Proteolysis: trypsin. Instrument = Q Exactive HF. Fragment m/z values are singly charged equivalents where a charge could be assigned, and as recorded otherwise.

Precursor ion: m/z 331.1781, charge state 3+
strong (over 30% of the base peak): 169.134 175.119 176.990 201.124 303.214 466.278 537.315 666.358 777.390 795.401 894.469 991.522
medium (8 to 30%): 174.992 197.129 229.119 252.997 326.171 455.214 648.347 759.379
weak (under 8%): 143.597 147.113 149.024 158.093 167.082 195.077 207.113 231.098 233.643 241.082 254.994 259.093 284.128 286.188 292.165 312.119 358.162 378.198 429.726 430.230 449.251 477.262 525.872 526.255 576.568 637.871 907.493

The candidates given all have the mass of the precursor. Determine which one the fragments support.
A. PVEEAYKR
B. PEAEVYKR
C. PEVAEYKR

A fits best.

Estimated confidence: almost certain
Peak labels:
y1 175.119
y2 303.214
y3 466.278
y3^2 233.643
y4 537.315
y5 666.358
y6 795.401
y7 894.469
b2 197.129
b3 326.171
b4 455.214
b5 526.255
y1-NH3 158.093
y2-NH3 286.188
y2-NH3^2 143.597
y3-NH3 449.251
y5-H2O 648.347
y6-H2O 777.390
a2 169.134
parent 991.522
VE-CO internal 201.124
VE internal 229.119
EE-CO internal 231.098
EE-H2O internal 241.082
EE internal 259.093
YK internal 292.165
VEE internal 358.162